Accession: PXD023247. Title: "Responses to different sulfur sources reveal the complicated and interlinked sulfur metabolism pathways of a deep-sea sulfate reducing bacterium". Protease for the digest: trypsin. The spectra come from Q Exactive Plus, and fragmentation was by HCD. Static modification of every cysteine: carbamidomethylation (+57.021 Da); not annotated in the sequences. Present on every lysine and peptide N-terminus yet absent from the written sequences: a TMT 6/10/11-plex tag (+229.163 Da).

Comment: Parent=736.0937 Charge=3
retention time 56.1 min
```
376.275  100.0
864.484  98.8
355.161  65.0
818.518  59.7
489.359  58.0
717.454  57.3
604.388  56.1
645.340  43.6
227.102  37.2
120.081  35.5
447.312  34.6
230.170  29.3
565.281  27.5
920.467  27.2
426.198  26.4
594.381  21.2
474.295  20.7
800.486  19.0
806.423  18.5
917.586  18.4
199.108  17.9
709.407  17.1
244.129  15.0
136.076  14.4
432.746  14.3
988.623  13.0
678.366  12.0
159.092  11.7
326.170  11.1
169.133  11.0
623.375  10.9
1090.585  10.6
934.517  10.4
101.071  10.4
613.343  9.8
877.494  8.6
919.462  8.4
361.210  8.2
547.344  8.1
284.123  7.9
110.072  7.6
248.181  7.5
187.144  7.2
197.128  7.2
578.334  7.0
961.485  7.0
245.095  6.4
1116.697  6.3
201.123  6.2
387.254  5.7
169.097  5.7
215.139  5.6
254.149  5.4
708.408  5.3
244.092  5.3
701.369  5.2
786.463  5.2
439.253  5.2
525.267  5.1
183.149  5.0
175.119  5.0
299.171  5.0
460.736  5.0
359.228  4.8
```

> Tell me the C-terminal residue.
K = lysine.

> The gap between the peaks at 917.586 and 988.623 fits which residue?
The two peaks differ by 71.037; this matches alanine (A), residue mass 71.037.

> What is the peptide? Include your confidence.
GFLGLM[Oxidation]PEQAVTLDLK (very strong)

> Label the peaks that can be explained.
101.071 is Imm-Q, 120.081 is Imm-F, 187.144 is int(TL-CO), 197.128 is int(TL-H2O), 199.108 is int(PE-CO), 201.123 is int(VT), 215.139 is int(TL), 227.102 is int(PE), 230.170 is tag ion, 245.095 is int(M[Oxidation]P), 299.171 is int(QAV), 355.161 is int(PEQ), 376.275 is y1, 426.198 is int(PEQA), 489.359 is y2, 525.267 is int(PEQAV), 547.344 is b3, 604.388 is y3, 717.454 is b5, 800.486 is b6-CH4SO, 818.518 is y5, 864.484 is b6, 917.586 is y6, 988.623 is y7, 1090.585 is b8
Another precursor seems to contribute: GYDLQNPVEENIFDM[Oxidation]GPADFAK (4+, m/z 736.87): 447.312 is y2, 565.281 is b3, 594.381 is y3, 678.366 is b4, 709.407 is y4, 806.423 is b5, 877.494 is y6, 920.467 is b6, 934.517 is y7